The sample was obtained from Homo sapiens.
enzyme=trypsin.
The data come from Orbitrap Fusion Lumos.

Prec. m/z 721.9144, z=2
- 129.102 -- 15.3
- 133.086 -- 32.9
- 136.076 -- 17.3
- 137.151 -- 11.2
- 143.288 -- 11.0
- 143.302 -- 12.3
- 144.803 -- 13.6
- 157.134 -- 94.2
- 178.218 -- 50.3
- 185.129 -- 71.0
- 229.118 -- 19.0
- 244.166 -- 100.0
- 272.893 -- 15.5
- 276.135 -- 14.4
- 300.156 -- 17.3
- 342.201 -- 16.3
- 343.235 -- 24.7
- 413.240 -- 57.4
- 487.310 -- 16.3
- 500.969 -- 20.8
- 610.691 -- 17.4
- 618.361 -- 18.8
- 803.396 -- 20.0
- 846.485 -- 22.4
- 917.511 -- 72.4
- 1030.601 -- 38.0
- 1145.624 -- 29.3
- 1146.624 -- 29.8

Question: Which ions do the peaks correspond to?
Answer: 244.17 [y2], 343.24 [y3], 618.36 [y5], 917.51 [y8], 1030.60 [y9], 1145.62 [y10], 185.13 [b2], 413.24 [b4], 129.10 [y1-H2O], 157.13 [a2], 229.12 [LD internal], 276.14 [FQ internal], 300.16 [DIA internal], 342.20 [LLD internal], 1146.62 [y10 isotope]

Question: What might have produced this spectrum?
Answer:
#1 ALLDIADLFQVPK (almost certain)